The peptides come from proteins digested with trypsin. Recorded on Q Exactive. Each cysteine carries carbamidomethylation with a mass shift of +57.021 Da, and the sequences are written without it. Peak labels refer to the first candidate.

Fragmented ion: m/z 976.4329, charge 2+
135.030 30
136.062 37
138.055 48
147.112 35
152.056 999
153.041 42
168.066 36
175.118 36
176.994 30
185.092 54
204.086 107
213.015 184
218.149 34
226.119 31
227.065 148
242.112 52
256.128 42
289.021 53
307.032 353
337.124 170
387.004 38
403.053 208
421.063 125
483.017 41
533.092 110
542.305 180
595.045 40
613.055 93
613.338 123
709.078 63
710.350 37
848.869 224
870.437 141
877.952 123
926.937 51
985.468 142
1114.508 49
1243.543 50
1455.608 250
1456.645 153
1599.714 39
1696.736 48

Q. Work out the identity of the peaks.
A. y1 +R (175.12) | y6 (542.31) | y7 +A (613.34) | y10 +GAE (870.44) | y11 +D (985.47) | y12 +E (1114.51) | y13 +E (1243.54) | y18 (1696.74) | y18 2+ (848.87) | b2 +SP (185.09) | b3 +A (256.13) | int. APG (226.12) | int. PGS (242.11)

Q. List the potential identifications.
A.
#1 SPAPGSPDEEDGAEAPAAGAR (0.99)

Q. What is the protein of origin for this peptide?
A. Synemin (SYNM, F7C3M5, Macaca mulatta), residues 1044 to 1064.

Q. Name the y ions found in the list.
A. y1, y6, y7, y10, y11, y12, y13 and y18.